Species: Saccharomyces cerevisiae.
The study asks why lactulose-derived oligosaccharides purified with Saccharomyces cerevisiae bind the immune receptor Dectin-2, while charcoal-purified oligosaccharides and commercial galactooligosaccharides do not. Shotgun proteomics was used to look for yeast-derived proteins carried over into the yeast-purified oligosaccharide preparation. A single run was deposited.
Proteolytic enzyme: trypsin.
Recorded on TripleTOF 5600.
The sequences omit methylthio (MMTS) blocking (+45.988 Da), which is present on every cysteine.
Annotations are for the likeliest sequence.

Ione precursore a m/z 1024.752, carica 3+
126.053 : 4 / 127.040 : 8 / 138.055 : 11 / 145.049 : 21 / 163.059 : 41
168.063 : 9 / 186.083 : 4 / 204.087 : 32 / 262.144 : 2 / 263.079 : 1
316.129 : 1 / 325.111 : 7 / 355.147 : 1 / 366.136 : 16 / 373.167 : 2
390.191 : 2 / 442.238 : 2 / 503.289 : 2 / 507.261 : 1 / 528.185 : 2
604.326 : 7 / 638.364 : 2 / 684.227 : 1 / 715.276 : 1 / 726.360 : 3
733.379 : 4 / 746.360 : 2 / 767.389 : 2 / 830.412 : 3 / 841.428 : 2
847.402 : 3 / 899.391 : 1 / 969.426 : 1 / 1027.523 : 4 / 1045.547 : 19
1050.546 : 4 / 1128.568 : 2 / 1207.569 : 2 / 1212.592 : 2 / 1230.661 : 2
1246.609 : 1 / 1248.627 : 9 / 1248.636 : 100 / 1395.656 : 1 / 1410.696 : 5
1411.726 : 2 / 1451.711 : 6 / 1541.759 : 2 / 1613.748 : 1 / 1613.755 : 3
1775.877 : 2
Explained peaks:
262.14,y2 +DK
390.19,y3 +Q
503.29,y4 +I
604.33,y5 +T
733.38,y6 +E
847.40,y7 +N
442.24,b4
373.17,y3-17
767.39,b7-17
138.06,ox HexNAc fragment
168.06,ox HexNAc-2H2O
204.09,ox HexNAc
366.14,ox HexHexNAc
528.19,ox Hex2HexNAc
726.36,Y2^2+
969.43,Y5^2+
1045.55,Y0
1248.63,Y1
1451.71,Y2
1613.76,Y3
Ranked matches: {"VVN(HexNAc2Hex10)ETIQDK": "strong"}
Elemental formula: C120H202N14O77
Bonds covered: 6 of 8
Organism: Saccharomyces cerevisiae
Measured neutral mass: 3071.234 Da
Order not shown by the fragments: D8-K9